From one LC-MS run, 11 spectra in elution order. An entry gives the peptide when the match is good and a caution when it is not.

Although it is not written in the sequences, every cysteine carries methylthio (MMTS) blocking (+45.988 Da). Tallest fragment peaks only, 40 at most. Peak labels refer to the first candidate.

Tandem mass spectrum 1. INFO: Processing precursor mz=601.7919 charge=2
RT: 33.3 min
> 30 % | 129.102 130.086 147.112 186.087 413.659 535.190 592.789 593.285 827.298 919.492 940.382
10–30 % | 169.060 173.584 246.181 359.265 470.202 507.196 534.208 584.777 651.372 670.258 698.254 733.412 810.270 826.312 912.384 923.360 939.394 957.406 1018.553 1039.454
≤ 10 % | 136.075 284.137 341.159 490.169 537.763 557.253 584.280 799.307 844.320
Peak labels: y1 +K at 147.112, y2 +V at 246.181, y3 +L at 359.265, y5 +YE at 651.372, y9²⁺ at 537.763, b2 +QG at 186.087, b7 at 844.320, b8 +L at 957.406, y1-H2O at 129.102, y1-NH3 at 130.086, b2-NH3 at 169.060, b5-H2O at 534.208, b5-NH3 at 535.190, b6-NH3 at 698.254, b7-H2O at 826.312, b7-NH3 at 827.298, b7-H2O²⁺ at 413.659, b8-H2O at 939.394, b8-NH3 at 940.382, b8-H2O²⁺ at 470.202, b9-NH3 at 1039.454, precursor-H2O²⁺ at 592.789, precursor-NH3²⁺ at 593.285, Imm-Y at 136.075
Rank 1: QGDNHYELVK, probability 99%
Modified residues: none
Theoretical neutral mass: 1201.5728 Da
Bonds covered: 6 of 9
Organism: Mus musculus

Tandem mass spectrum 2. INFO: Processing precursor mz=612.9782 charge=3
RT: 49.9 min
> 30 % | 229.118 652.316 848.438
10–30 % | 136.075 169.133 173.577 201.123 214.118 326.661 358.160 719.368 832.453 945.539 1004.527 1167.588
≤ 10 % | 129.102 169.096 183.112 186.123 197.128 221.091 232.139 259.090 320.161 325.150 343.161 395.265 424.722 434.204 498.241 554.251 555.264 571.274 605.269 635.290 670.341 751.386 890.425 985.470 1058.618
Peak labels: y2 +GR at 232.139, y4 +HE at 498.241, y5 +G at 555.264, y6 +P at 652.316, y6²⁺ at 326.661, y7 +V at 751.386, y8 +P at 848.438, y8²⁺ at 424.722, y10 +GV at 1004.527, y11 +Y at 1167.588, b2 +VE at 229.118, b3 +E at 358.160, b5 +VN at 571.274, b6 +V at 670.341, b8 +YG at 890.425, y6-NH3 at 635.290, b5-NH3 at 554.251, a2 at 201.123, internal VP-CO at 169.133, internal VN-CO at 186.123, internal VP at 197.128, internal VN at 214.118, internal YG at 221.091, internal EE at 259.090, internal VYG at 320.161, internal EVN-H2O at 325.150, internal EVN at 343.161, internal NVYG at 434.204, Imm-Y at 136.075
Rank 1: VEEVNVYGVPVPGHEGR, probability 99%
Modified residues: none
Theoretical neutral mass: 1835.9166 Da
Bonds covered: 12 of 16
Organism: Mus musculus

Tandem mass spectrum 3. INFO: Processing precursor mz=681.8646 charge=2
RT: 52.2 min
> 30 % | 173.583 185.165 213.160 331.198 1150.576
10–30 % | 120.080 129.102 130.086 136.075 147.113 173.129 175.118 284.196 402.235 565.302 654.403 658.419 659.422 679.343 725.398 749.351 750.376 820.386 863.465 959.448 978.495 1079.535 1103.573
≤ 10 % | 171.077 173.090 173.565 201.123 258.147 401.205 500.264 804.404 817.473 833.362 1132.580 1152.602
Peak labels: y1 +K at 147.113, y3 +P(+15.99)A at 331.198, y4 +A at 402.235, y5 +Y at 565.302, y6 +N at 679.343, y7 +A at 750.376, y8 +L at 863.465, y9 +D at 978.495, y10 +T at 1079.535, y11 +A at 1150.576, b2 +VI at 213.160, b3 +A at 284.196, b5 +TD at 500.264, y1-H2O at 129.102, y1-NH3 at 130.086, y2-NH3 at 201.123, a2 at 185.165, internal AT at 173.090, internal IATD at 401.205, Imm-Y at 136.075
Rank 1: VIATDLANYAP(+15.99)AK, probability 75%

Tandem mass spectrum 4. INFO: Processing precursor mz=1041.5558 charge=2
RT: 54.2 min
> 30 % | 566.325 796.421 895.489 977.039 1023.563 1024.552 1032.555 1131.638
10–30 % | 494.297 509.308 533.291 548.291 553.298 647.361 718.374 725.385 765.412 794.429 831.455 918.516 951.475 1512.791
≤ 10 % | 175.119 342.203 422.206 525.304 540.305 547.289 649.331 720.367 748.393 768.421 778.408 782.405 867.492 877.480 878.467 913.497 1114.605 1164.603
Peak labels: y1 +R at 175.119, y10 at 918.516, y12 +GR at 1131.638, y12²⁺ at 566.325, y16²⁺ at 765.412, y21²⁺ at 977.039, b6 at 553.298, b10 at 951.475, b12 +GR at 1164.603, y12-NH3 at 1114.605, y16-NH3 at 1512.791, b5-H2O at 422.206, a6 at 525.304, precursor-H2O²⁺ at 1032.555
Rank 1: EGPVGLP(+15.99)GIDGRPGPIGPAGPR, probability 35%

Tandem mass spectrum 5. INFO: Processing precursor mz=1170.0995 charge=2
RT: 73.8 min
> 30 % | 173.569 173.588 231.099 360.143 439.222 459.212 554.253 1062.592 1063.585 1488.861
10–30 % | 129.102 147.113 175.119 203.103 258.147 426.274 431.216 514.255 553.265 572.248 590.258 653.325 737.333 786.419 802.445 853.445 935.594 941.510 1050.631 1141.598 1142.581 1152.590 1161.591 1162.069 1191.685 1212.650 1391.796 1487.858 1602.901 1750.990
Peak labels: y1 +K at 147.113, y3 +YE at 439.222, y4 +N(+0.98) at 554.253, y5 +V at 653.325, y7 +SL at 853.445, y9 +PL at 1063.585, y10 +K at 1191.685, y12 +SL at 1391.796, y13 +P at 1488.861, y14 +N at 1602.901, b2 +TE at 231.099, b3 +E at 360.143, b4 +V at 459.212, b5 +M at 590.258, b6 +F at 737.333, y1-H2O at 129.102, y2-H2O at 258.147, b5-H2O at 572.248, a2 at 203.103, a4 at 431.216, precursor-NH3²⁺ at 1161.591, internal PSLK at 426.274
Rank 1: TEEVMFNPSLKPLSLVN(+0.98)YEK, probability 90%
Modified residues: deamidation on N17
Theoretical neutral mass: 2338.1767 Da
Bonds covered: 14 of 19

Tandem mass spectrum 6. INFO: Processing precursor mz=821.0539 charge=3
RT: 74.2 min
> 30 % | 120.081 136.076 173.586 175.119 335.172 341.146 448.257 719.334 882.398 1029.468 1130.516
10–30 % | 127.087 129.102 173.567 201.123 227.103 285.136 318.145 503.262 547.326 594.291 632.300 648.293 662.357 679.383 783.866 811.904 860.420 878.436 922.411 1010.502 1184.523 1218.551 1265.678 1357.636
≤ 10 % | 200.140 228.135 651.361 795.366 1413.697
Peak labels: y1 +R at 175.119, y4 +NVD at 503.262, y5 +E at 632.300, y6 +S at 719.334, y7 +Y at 882.398, y8 +F at 1029.468, y9 +T at 1130.516, y11 +NL at 1357.636, b2 +(+43.01)-YK at 335.172, b3 +L at 448.257, b4 +V at 547.326, b5 +D at 662.357, b7 +ES at 878.436, y13-NH3²⁺ at 783.866, b2-NH3 at 318.145, b7-H2O at 860.420, internal NL-CO at 200.140, internal PE at 227.103, internal NL at 228.135, internal PEN at 341.146, Imm-F at 120.081, Imm-Y at 136.076
Rank 1: (+43.01)-YKLVDESPENLTFYSENVDR, probability 90%
Modified residues: carbamylation on the N-terminus
Theoretical neutral mass: 2460.1445 Da
Bonds covered: 13 of 19
Organism: Mus musculus

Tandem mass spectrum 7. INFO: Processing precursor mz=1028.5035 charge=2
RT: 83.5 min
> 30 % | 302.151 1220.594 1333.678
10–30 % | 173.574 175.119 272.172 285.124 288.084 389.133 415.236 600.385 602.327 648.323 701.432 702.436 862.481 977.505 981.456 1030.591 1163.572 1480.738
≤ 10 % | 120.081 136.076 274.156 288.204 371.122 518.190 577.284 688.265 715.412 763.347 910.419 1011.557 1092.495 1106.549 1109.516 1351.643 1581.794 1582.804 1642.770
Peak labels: y5 at 577.284, y6 +A at 648.323, b2 +VW(+15.99) at 302.151, b3 +L at 415.236, a2 at 274.156, Imm-F at 120.081, Imm-Y at 136.076
Rank 1: VW(+15.99)LYQELQAFNATAEEK, probability 40%

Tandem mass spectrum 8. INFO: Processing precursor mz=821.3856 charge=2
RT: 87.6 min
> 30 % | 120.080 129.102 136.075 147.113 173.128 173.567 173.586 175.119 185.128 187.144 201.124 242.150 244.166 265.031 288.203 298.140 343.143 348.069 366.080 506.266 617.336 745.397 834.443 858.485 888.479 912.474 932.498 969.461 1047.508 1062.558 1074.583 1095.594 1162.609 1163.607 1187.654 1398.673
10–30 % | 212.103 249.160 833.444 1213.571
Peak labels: y1 +K at 147.113, y4 +DLM at 506.266, y7 +DLV at 833.444, y8 +V at 932.498, y10 +TE at 1162.609, b2 +CD at 265.031, b3 +T at 366.080, y1-H2O at 129.102, b3-H2O at 348.069, y7 13C at 834.443, y10 13C at 1163.607
Rank 1: CDTLTEVDLVDLMK isolated at M+1, probability 99%
Modified residues: only the fixed ones
Theoretical neutral mass: 1639.7507 Da
Bonds covered: 7 of 13
Organism: Mus musculus

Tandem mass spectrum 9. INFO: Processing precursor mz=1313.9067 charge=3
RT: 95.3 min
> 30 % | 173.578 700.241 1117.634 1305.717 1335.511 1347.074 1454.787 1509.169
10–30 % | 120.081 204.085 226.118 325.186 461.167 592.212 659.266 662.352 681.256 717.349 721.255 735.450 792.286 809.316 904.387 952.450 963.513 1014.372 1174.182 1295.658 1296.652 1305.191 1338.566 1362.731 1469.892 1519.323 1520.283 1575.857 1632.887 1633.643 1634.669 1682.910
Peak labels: y6 at 700.241, y10 at 1014.372, y13 +PSH at 1335.511, y17 at 1633.643, y27²⁺ at 1347.074, y30²⁺ +PQV at 1509.169, b7 at 809.316, y27-NH3²⁺ at 1338.566, b4-NH3 at 461.167, b5-NH3 at 592.212, b6-NH3 at 721.255, b7-NH3 at 792.286, b8-H2O at 904.387, internal PQV at 325.186, Imm-F at 120.081
Rank 1: QSDFMEALPQVPGSFMEGQLLGPGSPSHGAADCGGCLR isolated at M+1, probability 60%

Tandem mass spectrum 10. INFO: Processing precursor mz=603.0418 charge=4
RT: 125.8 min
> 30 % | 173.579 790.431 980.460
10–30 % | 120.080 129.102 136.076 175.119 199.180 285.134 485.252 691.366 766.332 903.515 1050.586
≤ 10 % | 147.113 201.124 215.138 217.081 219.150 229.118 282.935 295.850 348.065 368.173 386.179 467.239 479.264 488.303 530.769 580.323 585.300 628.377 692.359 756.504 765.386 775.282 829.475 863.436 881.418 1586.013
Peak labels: nothing assigned
Rank 1: unidentified

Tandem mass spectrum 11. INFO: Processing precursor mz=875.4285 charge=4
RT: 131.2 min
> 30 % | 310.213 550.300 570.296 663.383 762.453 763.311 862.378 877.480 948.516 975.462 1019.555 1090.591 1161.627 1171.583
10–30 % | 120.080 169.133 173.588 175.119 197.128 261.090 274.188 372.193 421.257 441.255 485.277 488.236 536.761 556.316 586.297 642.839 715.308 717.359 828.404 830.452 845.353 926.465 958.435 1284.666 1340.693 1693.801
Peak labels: y1 +R at 175.119, y2 +V at 274.188, y3 +F at 421.257, y4 +E at 550.300, y5 +L at 663.383, y6 +V at 762.453, y7 +D at 877.480, y8 +A at 948.516, y9 +A at 1019.555, y10 +A at 1090.591, y11 +A at 1161.627, y16 at 1693.801, b7 at 763.311, b8 +V at 862.378, b9 +I at 975.462, b11 +PV at 1171.583, b12 +L at 1284.666, b8-NH3 at 845.353, b9-NH3 at 958.435, internal PV-CO at 169.133, internal PV at 197.128, internal ME at 261.090, internal VIP at 310.213, internal PVLM at 441.255, internal PVLME at 570.296, Imm-F at 120.080
Rank 1: FPDM(+15.99)AANVIPVLMEFLSDSNEAAAADVLEFVR isolated at M+1, probability 60% or FP(+15.99)DMAANVIPVLMEFLSDSNEAAAADVLEFVR isolated at M+1, probability 35%
Organism: Mus musculus

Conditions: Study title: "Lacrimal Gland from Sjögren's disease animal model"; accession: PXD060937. The origin of the sample is Mus musculus. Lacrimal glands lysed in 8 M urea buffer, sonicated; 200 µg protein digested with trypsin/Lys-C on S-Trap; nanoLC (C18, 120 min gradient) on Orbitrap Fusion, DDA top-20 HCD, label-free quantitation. The sample: material: lacrimal gland; strain: BALB/c; health: healthy control; time: 38 weeks of age; extract: urea lysate, S-Trap tryptic digest. Digestion of the proteins employed trypsin. MS instrument: Orbitrap Fusion ETD | fragmentation: HCD.